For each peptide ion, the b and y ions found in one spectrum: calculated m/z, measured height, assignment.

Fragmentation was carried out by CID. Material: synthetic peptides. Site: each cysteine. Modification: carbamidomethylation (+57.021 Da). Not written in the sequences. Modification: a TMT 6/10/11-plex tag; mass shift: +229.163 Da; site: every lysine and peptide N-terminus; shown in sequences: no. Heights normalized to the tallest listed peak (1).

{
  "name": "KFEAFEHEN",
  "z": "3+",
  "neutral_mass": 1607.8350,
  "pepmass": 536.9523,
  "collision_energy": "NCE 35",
  "mz": [262.1034, 399.1623, 432.2732, 467.7917, 511.7143, 528.2049, 541.3259, 605.8472, 674.3767, 675.2733, 738.8980, 1210.6873],
  "y": [0.02, 0.03, 0.03, 0.07, 0.02, 0.05, 0.07, 1.00, 0.72, 0.22, 0.07, 0.02],
  "assignment": ["y(2)", "y(3)", "b(3)^2", "b(4)^2", "y(8)^2", "y(4)", "b(5)^2", "b(6)^2", "b(7)^2", "y(5)", "b(8)^2", "b(6)"]
}

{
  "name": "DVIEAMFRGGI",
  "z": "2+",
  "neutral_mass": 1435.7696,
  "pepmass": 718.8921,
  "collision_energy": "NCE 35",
  "mz": [345.1971, 376.1996, 402.2459, 440.7209, 444.2656, 497.2629, 546.7972, 549.3143, 557.3496, 596.3233, 624.8340, 653.3448, 680.3549, 686.3922, 751.3920, 757.4293, 880.4346, 888.4698, 993.5186, 1035.5382, 1092.5870, 1191.6394],
  "y": [0.15, 0.03, 0.02, 0.02, 0.13, 0.02, 0.04, 0.05, 0.12, 0.41, 0.08, 1.00, 0.06, 0.43, 0.18, 0.10, 0.12, 0.13, 0.13, 0.06, 0.14, 0.05],
  "assignment": ["b(1)", "y(7)^2", "y(4)", "y(8)^2", "b(2)", "y(9)^2", "y(10)^2", "y(5)", "b(3)", "b(8)^2", "b(9)^2", "b(10)^2", "y(6)", "b(4)", "y(7)", "b(5)", "y(8)", "b(6)", "y(9)", "b(7)", "y(10)", "b(8)"]
}

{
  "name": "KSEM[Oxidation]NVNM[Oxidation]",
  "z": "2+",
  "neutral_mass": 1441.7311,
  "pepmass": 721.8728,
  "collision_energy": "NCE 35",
  "mz": [280.0962, 475.7727, 493.2075, 532.7942, 582.3284, 587.4281, 639.3499, 640.2429, 674.4601, 803.5027, 856.3175, 950.5381, 1064.5811, 1163.6494, 1277.6924],
  "y": [0.10, 0.04, 0.04, 0.22, 1.00, 0.20, 0.98, 0.75, 0.06, 0.12, 0.06, 0.04, 0.06, 0.27, 0.02],
  "assignment": ["y(2)", "b(4)^2", "y(4)", "b(5)^2", "b(6)^2", "b(1)", "b(7)^2", "y(5)", "b(2)", "b(3)", "y(7)", "b(4)", "b(5)", "b(6)", "b(7)"]
}

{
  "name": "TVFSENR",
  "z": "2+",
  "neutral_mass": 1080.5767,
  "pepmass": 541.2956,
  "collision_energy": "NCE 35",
  "mz": [175.1190, 289.1619, 331.2179, 376.1903, 418.2045, 430.2863, 505.2365, 577.3547, 652.3049, 664.3867, 751.3734, 793.4293, 907.4723],
  "y": [0.09, 0.93, 0.13, 0.01, 0.02, 0.18, 0.07, 0.19, 0.11, 0.16, 0.13, 1.00, 0.16],
  "assignment": ["y(1)", "y(2)", "b(1)", "y(6)^2", "y(3)", "b(2)", "y(4)", "b(3)", "y(5)", "b(4)", "y(6)", "b(5)", "b(6)"]
}

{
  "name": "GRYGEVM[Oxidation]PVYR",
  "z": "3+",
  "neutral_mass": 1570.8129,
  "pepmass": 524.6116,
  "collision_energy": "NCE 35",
  "mz": [396.7137, 534.3035, 617.8262, 699.3579],
  "y": [1.00, 0.50, 0.50, 1.00],
  "assignment": ["b(5)^2", "y(4)", "b(9)^2", "b(10)^2"]
}

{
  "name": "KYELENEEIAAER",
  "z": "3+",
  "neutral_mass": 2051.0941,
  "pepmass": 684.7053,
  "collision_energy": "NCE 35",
  "mz": [280.1635, 294.2177, 304.1616, 375.1987, 440.2707, 446.2358, 496.8127, 559.3198, 561.3340, 587.4281, 618.3555, 651.8123, 688.3624, 733.3439, 747.3980, 750.4915, 803.9401, 817.4050, 839.4586, 874.9772, 879.5340, 931.4479, 939.4985, 992.6181, 1060.4906, 1121.6606, 1173.5746, 1235.7036, 1302.6172, 1465.6805],
  "y": [0.07, 0.06, 0.02, 0.13, 1.00, 0.15, 0.30, 0.38, 0.73, 0.07, 0.58, 0.01, 0.11, 0.10, 0.93, 0.02, 0.67, 0.16, 0.63, 0.14, 0.07, 0.39, 0.36, 0.04, 0.16, 0.04, 0.18, 0.01, 0.03, 0.05],
  "assignment": ["y(5)^2", "b(1)^2", "y(2)", "y(3)", "b(3)^2", "y(4)", "b(4)^2", "y(5)", "b(5)^2", "b(1)", "b(6)^2", "y(11)^2", "y(6)", "y(12)^2", "b(8)^2", "b(2)", "b(9)^2", "y(7)", "b(10)^2", "b(11)^2", "b(3)", "y(8)", "b(12)^2", "b(4)", "y(9)", "b(5)", "y(10)", "b(6)", "y(11)", "y(12)"]
}

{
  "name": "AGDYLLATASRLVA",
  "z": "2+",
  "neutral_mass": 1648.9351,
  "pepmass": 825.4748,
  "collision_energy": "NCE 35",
  "mz": [301.2073, 358.2288, 458.3085, 473.2557, 545.3406, 616.3777, 636.3190, 717.4254, 749.4031, 788.4625, 862.4872, 901.5466, 933.5243, 1014.6306, 1034.5720, 1105.6091, 1177.6940, 1192.6411, 1292.7208, 1349.7423],
  "y": [0.05, 0.04, 0.01, 0.65, 0.04, 0.05, 0.16, 0.09, 0.30, 0.24, 0.23, 0.22, 0.17, 0.15, 0.04, 0.03, 1.00, 0.04, 0.04, 0.17],
  "assignment": ["b(1)", "b(2)", "y(4)", "b(3)", "y(5)", "y(6)", "b(4)", "y(7)", "b(5)", "y(8)", "b(6)", "y(9)", "b(7)", "y(10)", "b(8)", "b(9)", "y(11)", "b(10)", "y(12)", "y(13)"]
}

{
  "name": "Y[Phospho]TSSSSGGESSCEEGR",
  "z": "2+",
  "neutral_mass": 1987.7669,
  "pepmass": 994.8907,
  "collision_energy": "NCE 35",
  "mz": [361.1830, 473.1999, 490.2256, 505.6958, 574.2476, 577.7226, 621.2386, 650.2562, 661.2796, 708.2706, 737.2883, 748.3116, 758.7944, 824.3203, 835.3436, 922.3757, 953.3629, 979.3971, 1010.3843, 1036.4186, 1067.4059, 1154.4379, 1165.4612, 1241.4698, 1252.4932, 1328.5020, 1415.5339, 1499.5559, 1516.5817, 1628.5985, 1757.6411, 1814.6625],
  "y": [0.19, 0.24, 0.13, 0.04, 0.05, 0.02, 0.02, 0.19, 0.10, 0.06, 0.33, 0.08, 0.02, 1.00, 0.18, 0.15, 0.45, 0.19, 0.24, 0.16, 0.48, 0.61, 0.81, 0.22, 0.08, 0.34, 0.17, 0.12, 0.24, 0.16, 0.28, 0.16],
  "assignment": ["y(3)", "b(1)", "y(4)", "y(9)^2", "b(2)", "y(11)^2", "y(12)^2", "y(5)", "b(3)", "y(14)^2", "y(6)", "b(4)", "y(15)^2", "y(7)", "b(5)", "b(6)", "y(8)", "b(7)", "y(9)", "b(8)", "y(10)", "y(11)", "b(9)", "y(12)", "b(10)", "y(13)", "y(14)", "b(12)", "y(15)", "b(13)", "b(14)", "b(15)"]
}

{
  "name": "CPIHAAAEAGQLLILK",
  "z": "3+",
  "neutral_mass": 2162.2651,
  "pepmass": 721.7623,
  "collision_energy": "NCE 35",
  "mz": [369.2019, 376.2757, 390.2009, 404.7205, 440.2390, 475.7576, 487.2536, 489.3598, 540.2789, 575.7975, 600.3377, 602.4438, 604.3082, 642.9081, 668.3375, 678.4266, 713.9452, 715.5280, 724.8795, 737.3966, 781.4216, 782.4746, 808.4337, 828.6120, 837.9636, 839.0167, 879.4708, 894.5056, 950.5079, 956.6706, 1013.6920, 1079.5505, 1084.7291, 1150.5876, 1207.6091, 1213.7717],
  "y": [0.03, 0.46, 0.01, 0.03, 0.04, 0.10, 0.01, 0.56, 0.19, 0.15, 0.04, 0.36, 0.17, 0.02, 0.63, 0.04, 0.01, 0.14, 0.18, 0.04, 0.92, 0.47, 0.03, 0.08, 1.00, 0.46, 0.03, 0.89, 0.02, 0.03, 0.06, 0.01, 0.03, 0.01, 0.01, 0.01],
  "assignment": ["b(4)^2", "y(1)", "b(1)", "b(5)^2", "b(6)^2", "b(7)^2", "b(2)", "y(2)", "b(8)^2", "b(9)^2", "b(3)", "y(3)", "b(10)^2", "y(10)^2", "b(11)^2", "y(11)^2", "y(12)^2", "y(4)", "b(12)^2", "b(4)", "b(13)^2", "y(13)^2", "b(5)", "y(5)", "b(14)^2", "y(14)^2", "b(6)", "b(15)^2", "b(7)", "y(6)", "y(7)", "b(8)", "y(8)", "b(9)", "b(10)", "y(9)"]
}

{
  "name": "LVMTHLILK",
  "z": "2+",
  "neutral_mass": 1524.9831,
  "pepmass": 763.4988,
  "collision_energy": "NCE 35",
  "mz": [343.2543, 358.2676, 376.2757, 406.2385, 442.3227, 462.7805, 477.3209, 489.3598, 519.3226, 542.8411, 573.3632, 575.8646, 592.3754, 602.4438, 674.4108, 715.5280, 811.4698, 852.5869, 924.5538, 953.6345, 1037.6379, 1084.6750, 1150.7219, 1183.7434],
  "y": [0.51, 0.01, 0.86, 0.06, 0.69, 0.06, 0.02, 0.96, 0.06, 0.01, 0.59, 0.01, 0.09, 1.00, 0.70, 0.73, 0.66, 0.76, 0.88, 0.69, 0.85, 0.81, 0.59, 0.59],
  "assignment": ["b(1)", "y(4)^2", "y(1)", "b(5)^2", "b(2)", "b(6)^2", "y(6)^2", "y(2)", "b(7)^2", "y(7)^2", "b(3)", "b(8)^2", "y(8)^2", "y(3)", "b(4)", "y(4)", "b(5)", "y(5)", "b(6)", "y(6)", "b(7)", "y(7)", "b(8)", "y(8)"]
}

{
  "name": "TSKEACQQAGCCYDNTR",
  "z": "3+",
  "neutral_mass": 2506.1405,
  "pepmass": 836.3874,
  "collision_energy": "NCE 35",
  "mz": [276.1666, 331.2179, 388.2575, 390.2096, 418.2499, 452.7788, 488.2974, 505.2365, 523.1949, 568.3127, 632.3420, 668.2998, 696.3713, 731.8898, 760.4006, 766.7874, 775.5078, 828.3305, 840.4159, 866.8273, 904.5504, 920.4312, 975.5875, 988.3611, 1001.9629, 1045.3826, 1059.4763, 1088.9722, 1116.4197, 1135.6182, 1167.0217, 1244.4783, 1263.6768, 1372.5369, 1391.7354, 1462.7725, 1519.7939, 1532.5675, 1603.6046],
  "y": [0.01, 0.03, 0.03, 0.34, 0.01, 0.16, 0.11, 0.06, 0.03, 0.15, 0.23, 0.06, 0.55, 0.38, 0.18, 0.01, 0.02, 0.06, 0.04, 0.01, 0.04, 0.09, 0.05, 0.10, 0.09, 0.41, 1.00, 0.13, 0.41, 0.04, 0.18, 0.09, 0.05, 0.03, 0.03, 0.02, 0.02, 0.03, 0.05],
  "assignment": ["y(2)", "b(1)", "b(3)^2", "y(3)", "b(2)", "b(4)^2", "b(5)^2", "y(4)", "y(8)^2", "b(6)^2", "b(7)^2", "y(5)", "b(8)^2", "b(9)^2", "b(10)^2", "y(12)^2", "b(3)", "y(6)", "b(11)^2", "y(14)^2", "b(4)", "b(12)^2", "b(5)", "y(7)", "b(13)^2", "y(8)", "b(14)^2", "y(16)^2", "y(9)", "b(6)", "b(16)^2", "y(10)", "b(7)", "y(11)", "b(8)", "b(9)", "b(10)", "y(12)", "y(13)"]
}

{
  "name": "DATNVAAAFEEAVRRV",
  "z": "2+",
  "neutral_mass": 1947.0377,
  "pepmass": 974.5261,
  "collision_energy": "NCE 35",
  "mz": [345.1971, 416.2343, 517.2819, 529.3569, 574.3146, 600.3940, 631.3249, 659.3673, 716.3888, 729.4366, 730.3933, 766.9126, 801.4304, 802.4312, 837.9361, 858.4792, 872.4675, 915.9866, 943.5046, 1005.5476, 1076.5847, 1090.5730, 1147.6218, 1218.6589, 1219.6156, 1317.7274, 1348.6582, 1419.6953, 1431.7703, 1518.7638, 1603.8551, 1674.8649],
  "y": [0.05, 0.02, 0.02, 0.01, 0.01, 0.07, 0.07, 0.01, 0.03, 0.09, 0.11, 0.04, 0.09, 1.00, 0.08, 0.05, 0.11, 0.60, 0.16, 0.02, 0.02, 0.04, 0.03, 0.04, 0.10, 0.02, 0.06, 0.01, 0.01, 0.02, 0.03, 0.03],
  "assignment": ["b(1)", "b(2)", "b(3)", "y(4)", "y(10)^2", "y(5)", "b(4)", "y(12)^2", "y(13)^2", "y(6)", "b(5)", "y(14)^2", "b(6)", "y(15)^2", "b(14)^2", "y(7)", "b(7)", "b(15)^2", "b(8)", "y(8)", "y(9)", "b(9)", "y(10)", "y(11)", "b(10)", "y(12)", "b(11)", "b(12)", "y(13)", "b(13)", "y(15)", "b(14)"]
}

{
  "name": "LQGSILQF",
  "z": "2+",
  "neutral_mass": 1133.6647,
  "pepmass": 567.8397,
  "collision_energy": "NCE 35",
  "mz": [166.0863, 294.1448, 343.2543, 407.2289, 471.3128, 520.3130, 528.3343, 615.3663, 664.3665, 728.4504, 792.4250, 841.5345, 969.5930],
  "y": [0.02, 0.17, 0.03, 0.14, 0.07, 0.03, 0.02, 0.10, 0.02, 1.00, 0.02, 0.49, 0.08],
  "assignment": ["y(1)", "y(2)", "b(1)", "y(3)", "b(2)", "y(4)", "b(3)", "b(4)", "y(6)", "b(5)", "y(7)", "b(6)", "b(7)"]
}

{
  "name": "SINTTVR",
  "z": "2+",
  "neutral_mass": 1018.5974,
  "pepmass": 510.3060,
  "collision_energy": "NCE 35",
  "mz": [175.1190, 274.1874, 317.2022, 352.2085, 375.2350, 430.2863, 476.2827, 544.3292, 590.3256, 645.3769, 703.4097, 746.4246, 845.4930],
  "y": [0.60, 0.19, 0.17, 0.03, 0.11, 0.21, 0.14, 0.27, 0.19, 0.32, 0.32, 1.00, 0.65],
  "assignment": ["y(1)", "y(2)", "b(1)", "y(6)^2", "y(3)", "b(2)", "y(4)", "b(3)", "y(5)", "b(4)", "y(6)", "b(5)", "b(6)"]
}